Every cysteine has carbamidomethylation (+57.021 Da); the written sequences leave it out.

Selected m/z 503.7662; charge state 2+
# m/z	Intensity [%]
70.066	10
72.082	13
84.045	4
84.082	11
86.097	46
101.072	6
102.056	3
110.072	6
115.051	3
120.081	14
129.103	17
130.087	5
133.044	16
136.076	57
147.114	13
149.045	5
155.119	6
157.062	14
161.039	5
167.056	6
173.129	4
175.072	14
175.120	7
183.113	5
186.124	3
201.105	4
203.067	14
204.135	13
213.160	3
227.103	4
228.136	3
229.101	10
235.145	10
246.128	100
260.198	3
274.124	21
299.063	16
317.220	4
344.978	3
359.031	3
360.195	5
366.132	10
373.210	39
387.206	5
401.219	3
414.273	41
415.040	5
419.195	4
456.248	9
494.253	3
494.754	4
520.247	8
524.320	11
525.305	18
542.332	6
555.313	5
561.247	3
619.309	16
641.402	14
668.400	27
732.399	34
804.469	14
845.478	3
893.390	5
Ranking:
1. SDYVQPLGK (99%)
PTMs: none | Calculated monoisotopic mass: 1005.5131 Da | Mass error: +4.7 ppm | Intensity explained: 42% | Bonds covered: 7 of 8 | Observed mass: 1005.518 Da
Peak labels: 70.066 = Imm-P | 72.082 = Imm-V | 84.045 = Imm-Q-17 | 84.082 = Imm-K-17 | 86.097 = Imm-L/I | 101.072 = Imm-Q | 129.103 = y1-18 | 130.087 = y1-17 | 136.076 = Imm-Y | 147.114 = y1 | 175.072 = a2 | 186.124 = y2-18 | 203.067 = b2 | 204.135 = y2 | 317.220 = y3 | 366.132 = b3 | 414.273 = y4 | 525.305 = y5-17 | 542.332 = y5 | 641.402 = y6 | 804.469 = y7
Another precursor seems to contribute: CIIVM(ox)PEK/2 at m/z 503.26, with 274.124 = b2 | 373.210 = y3 | 387.206 = b3 | 520.247 = y4 | 732.399 = y6

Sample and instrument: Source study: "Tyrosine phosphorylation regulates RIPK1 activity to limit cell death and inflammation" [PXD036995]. The sample under study is from Homo sapiens. The sample: strain: HEK293T; material: cells; genotype: overexpression of Flag-tagged human RIPK1; treatment: anti-Flag pull-down of Flag-RIPK1; extract: anti-Flag immunoprecipitate, in-gel tryptic digest. Protein cleavage by trypsin. Data were collected with HCD fragmentation on Orbitrap Fusion.